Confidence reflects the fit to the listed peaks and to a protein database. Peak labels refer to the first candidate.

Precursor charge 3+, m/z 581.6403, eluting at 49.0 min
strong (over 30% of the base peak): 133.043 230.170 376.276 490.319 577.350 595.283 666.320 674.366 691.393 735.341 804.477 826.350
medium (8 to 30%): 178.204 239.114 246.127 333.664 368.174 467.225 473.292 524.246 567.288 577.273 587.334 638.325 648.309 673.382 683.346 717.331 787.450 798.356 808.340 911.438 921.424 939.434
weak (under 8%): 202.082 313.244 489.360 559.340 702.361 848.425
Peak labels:
376.28,y1
490.32,y2
577.35,y3
691.39,y4
804.48,y5
239.11,b2
467.23,b4
524.25,b5
595.28,b6
666.32,b7
333.66,b7^2+
826.35,b8
939.43,b9
473.29,y2-NH3
559.34,y3-H2O
673.38,y4-H2O
674.37,y4-NH3
787.45,y5-NH3
577.27,b6-H2O
648.31,b7-H2O
808.34,b8-H2O
921.42,b9-H2O
567.29,a6
638.33,a7
798.36,a8
911.44,a9
202.08,internal-NS
133.04,imm C(cam)
230.17,tag ion
Assignment: HTLDGAAC[+57.0215]LLNSNK[+229.1629], probability 0.99
Mass error: +0.4 ppm
Intensity explained: 86%
Bond coverage: 11 of 13
Source protein: MOB-like protein phocein (Mob4, Q6PEB6)
Protein's organism: Mus musculus
Measured neutral mass: 1741.899 Da

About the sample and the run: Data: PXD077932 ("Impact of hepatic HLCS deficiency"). The analysed material came from Mus musculus. Experimental condition: run type: fraction series; material: liver; genotype: Hlcs floxed; time: 24 h fasted; tmt mix: eGFP-injected control and iCre-injected Hlcs liver knockout; fraction: 14. The peptides result from digestion with trypsin. Run on Orbitrap Fusion Lumos, fragmented with HCD.